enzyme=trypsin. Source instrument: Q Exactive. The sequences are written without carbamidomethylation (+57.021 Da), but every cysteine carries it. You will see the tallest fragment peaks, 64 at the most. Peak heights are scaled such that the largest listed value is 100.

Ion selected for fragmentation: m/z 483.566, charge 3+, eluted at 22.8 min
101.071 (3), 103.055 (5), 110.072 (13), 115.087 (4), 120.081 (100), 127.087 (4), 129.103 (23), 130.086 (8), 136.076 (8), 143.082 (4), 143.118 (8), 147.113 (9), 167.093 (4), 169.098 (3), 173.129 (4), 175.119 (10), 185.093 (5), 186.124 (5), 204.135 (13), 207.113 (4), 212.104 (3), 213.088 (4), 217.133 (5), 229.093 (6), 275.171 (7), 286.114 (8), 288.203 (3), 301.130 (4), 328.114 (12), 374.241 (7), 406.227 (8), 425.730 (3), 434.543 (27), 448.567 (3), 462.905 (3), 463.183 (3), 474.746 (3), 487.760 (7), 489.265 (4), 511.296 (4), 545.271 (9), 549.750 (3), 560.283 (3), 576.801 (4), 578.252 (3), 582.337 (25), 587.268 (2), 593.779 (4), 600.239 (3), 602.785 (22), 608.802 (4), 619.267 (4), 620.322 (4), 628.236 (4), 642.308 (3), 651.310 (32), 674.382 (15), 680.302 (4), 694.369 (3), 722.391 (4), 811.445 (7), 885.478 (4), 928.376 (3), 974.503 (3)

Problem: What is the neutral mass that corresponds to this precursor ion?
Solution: Result 1447.676 Da; calc: (m/z − 1.00728) × 3.

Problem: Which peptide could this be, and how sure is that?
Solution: FPDDYHGKDVAGK
Estimated probability: 99%

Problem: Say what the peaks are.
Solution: immonium H (110.072), immonium F (120.081), y_1-H2O (129.103), y_1-NH3 (130.086), immonium Y (136.076), y_1 (147.113), int. PD-CO (185.093), y_2-H2O (186.124), y_2 (204.135), int. PD (213.088), a_2 (217.133), y_3 (275.171), int. YH (301.130), int. PDD (328.114), y_4 (374.241), y_8 2+ (406.227), y_12 3+ (434.543), y_9 2+ (487.760), y_5 (489.265), y_10 2+ (545.271), y_11-H2O 2+ (593.779), y_11 2+ (602.785), int. PDDYH (628.236), y_12-H2O 2+ (642.308), y_12 2+ (651.310), y_7 (674.382), y_8 (811.445), y_9 (974.503)